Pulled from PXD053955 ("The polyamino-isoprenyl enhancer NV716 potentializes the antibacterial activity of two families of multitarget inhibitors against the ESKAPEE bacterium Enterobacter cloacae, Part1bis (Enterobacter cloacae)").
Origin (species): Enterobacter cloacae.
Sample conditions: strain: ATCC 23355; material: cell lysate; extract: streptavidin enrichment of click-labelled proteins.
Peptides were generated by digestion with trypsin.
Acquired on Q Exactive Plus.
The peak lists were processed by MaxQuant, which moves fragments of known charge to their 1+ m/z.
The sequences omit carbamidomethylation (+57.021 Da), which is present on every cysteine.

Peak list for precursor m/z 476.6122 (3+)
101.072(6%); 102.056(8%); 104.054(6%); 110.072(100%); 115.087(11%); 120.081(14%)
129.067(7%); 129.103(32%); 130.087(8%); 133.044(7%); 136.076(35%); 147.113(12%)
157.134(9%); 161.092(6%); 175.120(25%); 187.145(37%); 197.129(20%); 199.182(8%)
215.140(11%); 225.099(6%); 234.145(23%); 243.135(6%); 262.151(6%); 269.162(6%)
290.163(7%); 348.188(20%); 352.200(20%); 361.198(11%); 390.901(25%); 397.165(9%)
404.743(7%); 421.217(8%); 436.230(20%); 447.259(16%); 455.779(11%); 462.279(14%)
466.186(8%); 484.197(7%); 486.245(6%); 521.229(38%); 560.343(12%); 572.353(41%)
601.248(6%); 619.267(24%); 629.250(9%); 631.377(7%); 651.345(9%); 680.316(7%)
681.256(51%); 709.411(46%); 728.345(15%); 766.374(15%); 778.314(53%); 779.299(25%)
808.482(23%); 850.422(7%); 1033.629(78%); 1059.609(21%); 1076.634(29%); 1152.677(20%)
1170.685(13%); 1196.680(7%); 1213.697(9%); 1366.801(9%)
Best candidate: TLHPK[Carbamyl]VHGGILGR
Match confidence: 85%
Other possibilities: none close
Molecular formula: C63H106N22O16 | Precursor mass error: -0.7 ppm | Cleavages seen: 6 of 12 | Precursor neutral mass: 1426.815 Da
Peak assignments:
110.072,immonium H
175.120,y1
187.145,a2
197.129,b2-H2O
215.140,b2
352.200,b3
404.743,y8^2
572.353,y6
709.411,y7
808.482,y8
1059.609,y10-NH3
1076.634,y10
1213.697,y11